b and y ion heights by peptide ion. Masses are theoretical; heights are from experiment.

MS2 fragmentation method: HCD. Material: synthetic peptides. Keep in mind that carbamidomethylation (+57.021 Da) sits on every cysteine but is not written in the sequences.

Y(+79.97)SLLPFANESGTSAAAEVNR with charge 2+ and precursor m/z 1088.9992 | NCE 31
175.119   7 y1,
289.162   9 y2,
331.069   17 b2,
388.230   10 y3,
444.153   29 b3,
517.273   11 y4,
557.237   6 b4,
588.310   15 y5,
659.347   13 y6,
730.384   10 y7,
810.884   100 y16++,
817.416   16 y8,
867.426   22 y17++,
872.395   2 b7,
918.464   11 y9,
975.485   24 y10,
1062.517   45 y11,
1191.560   23 y12,
1305.603   38 y13,
1376.640   30 y14,
1523.708   9 y15,
1620.761   83 y16

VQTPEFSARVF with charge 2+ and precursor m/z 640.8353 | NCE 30
166.086   2 y1,
228.134   100 b2,
265.155   1 y2,
329.182   39 b3,
421.256   3 y3,
476.748   40 y8++,
492.293   5 y4,
527.272   24 y9++,
579.325   14 y5,
726.393   20 y6,
789.378   1 b7,
855.436   9 y7,
952.489   88 y8,
1053.536   45 y9

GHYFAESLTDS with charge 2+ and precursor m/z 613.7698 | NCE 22
106.050   11 y1,
195.088   13 b2,
221.077   100 y2,
322.124   85 y3,
358.151   11 b3,
435.209   9 y4,
453.211   35 b8++,
503.735   92 b9++,
505.219   10 b4,
522.241   16 y5,
561.249   54 b10++,
576.257   16 b5,
705.299   50 b6,
792.331   50 b7,
905.415   82 b8,
1006.463   98 b9,
1121.490   12 b10

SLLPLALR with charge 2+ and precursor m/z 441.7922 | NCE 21
201.123   51 b2,
285.192   39 y5++,
314.207   19 b3,
341.734   27 y6++,
359.240   2 y3,
472.324   3 y4,
569.377   100 y5,
682.461   18 y6

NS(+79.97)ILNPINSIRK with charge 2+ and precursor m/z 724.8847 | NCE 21
147.113   6 y1,
282.049   5 b2,
303.214   11 y2,
395.133   13 b3,
416.298   4 y3,
503.330   12 y4,
508.217   24 b4,
527.822   6 y9++,
584.364   47 y10++,
617.373   15 y5,
622.260   42 b5,
651.832   8 b11++,
827.510   100 y7,
832.396   4 b7,
941.553   40 y8,
946.439   3 b8,
1054.637   25 y9,
1302.657   3 b11

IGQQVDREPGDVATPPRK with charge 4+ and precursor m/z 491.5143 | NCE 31
147.113   2 y1,
171.113   14 b2,
249.163   31 y4++,
299.171   6 b3,
299.687   11 y5++,
303.214   2 y2,
335.206   3 y6++,
384.740   4 y7++,
400.267   18 y3,
427.230   4 b4,
463.738   2 b8++,
479.920   2 y13+++,
497.319   100 y4,
512.943   3 y14+++,
519.291   6 y10++,
526.298   2 b5,
540.775   2 b10++,
555.629   3 y15+++,
598.289   33 b11++,
598.367   41 y5,
606.315   3 b17+++,
617.322   12 y17+++,
647.823   9 b12++,
661.862   5 y12++,
669.404   39 y6,
683.341   3 b13++,
719.376   14 y13++,
768.473   7 y7,
768.910   22 y14++,
832.939   28 y15++,
883.500   2 y8,
926.469   7 b8,
940.521   2 y9,
1037.574   2 y10,
1195.570   5 b11

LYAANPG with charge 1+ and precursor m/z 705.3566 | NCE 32
173.092   100 y2,
277.155   64 b2,
287.135   25 y3,
348.192   62 b3,
419.229   22 b4,
533.272   17 b5